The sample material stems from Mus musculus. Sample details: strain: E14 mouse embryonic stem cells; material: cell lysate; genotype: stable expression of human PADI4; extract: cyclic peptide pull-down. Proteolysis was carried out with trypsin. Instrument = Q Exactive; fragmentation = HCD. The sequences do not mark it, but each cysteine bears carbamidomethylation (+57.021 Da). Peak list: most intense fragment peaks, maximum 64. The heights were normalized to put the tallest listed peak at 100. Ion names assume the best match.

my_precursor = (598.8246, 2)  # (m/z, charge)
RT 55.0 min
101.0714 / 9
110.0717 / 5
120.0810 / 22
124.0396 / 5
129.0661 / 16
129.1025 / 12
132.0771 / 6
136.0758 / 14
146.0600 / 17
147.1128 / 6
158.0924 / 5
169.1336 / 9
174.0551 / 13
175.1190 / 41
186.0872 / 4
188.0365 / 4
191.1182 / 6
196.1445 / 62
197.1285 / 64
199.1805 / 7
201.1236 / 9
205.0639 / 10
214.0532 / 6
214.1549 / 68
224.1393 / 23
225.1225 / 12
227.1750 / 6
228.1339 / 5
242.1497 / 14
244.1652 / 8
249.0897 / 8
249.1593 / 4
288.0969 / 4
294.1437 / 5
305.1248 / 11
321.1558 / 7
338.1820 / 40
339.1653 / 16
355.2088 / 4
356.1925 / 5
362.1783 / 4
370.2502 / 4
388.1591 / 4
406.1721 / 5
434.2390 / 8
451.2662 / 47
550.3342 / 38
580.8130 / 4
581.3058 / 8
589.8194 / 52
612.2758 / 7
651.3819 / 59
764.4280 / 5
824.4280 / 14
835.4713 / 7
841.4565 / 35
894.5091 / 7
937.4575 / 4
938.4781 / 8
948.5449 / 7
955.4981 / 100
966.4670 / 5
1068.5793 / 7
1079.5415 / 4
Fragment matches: 136.0758 = imm Y, 158.0924 = y1-NH3, 175.1190 = y1, 249.0897 = b2, 362.1783 = b3, 434.2390 = y3-NH3, 451.2662 = y3, 589.8194 = parent-H2O^2, 764.4280 = y6, 835.4713 = y7, 948.5449 = y8
Peptide: TM[Oxidation]LAVVDYLR
Probability correct: 45%
Observed mass: 1195.635 Da